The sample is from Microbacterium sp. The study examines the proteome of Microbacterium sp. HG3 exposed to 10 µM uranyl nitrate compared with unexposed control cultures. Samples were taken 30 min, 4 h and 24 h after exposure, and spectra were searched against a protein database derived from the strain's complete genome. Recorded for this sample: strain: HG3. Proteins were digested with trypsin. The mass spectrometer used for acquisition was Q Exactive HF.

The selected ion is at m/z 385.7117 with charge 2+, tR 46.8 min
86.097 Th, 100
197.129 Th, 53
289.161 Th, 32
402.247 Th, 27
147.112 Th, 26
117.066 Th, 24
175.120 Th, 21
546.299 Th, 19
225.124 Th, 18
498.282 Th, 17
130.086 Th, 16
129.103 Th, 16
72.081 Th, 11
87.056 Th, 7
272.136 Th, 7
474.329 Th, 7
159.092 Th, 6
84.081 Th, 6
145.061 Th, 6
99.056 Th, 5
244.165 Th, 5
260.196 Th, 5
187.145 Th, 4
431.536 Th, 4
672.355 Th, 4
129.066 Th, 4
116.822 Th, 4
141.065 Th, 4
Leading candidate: (-17.03)-QLGSLNR, 0.50; or (-17.03)-QLGSINR, 0.50
Leucine and isoleucine cannot be told apart here.
Precursor neutral mass: 769.409 Da
Annotated peaks (best match): 86.097 immonium L/I, 87.056 immonium N, 117.066 internal GS-CO, 145.061 internal GS, 175.120 y1, 197.129 a2, 225.124 b2, 272.136 y2-NH3, 289.161 y2, 402.247 y3, 546.299 y5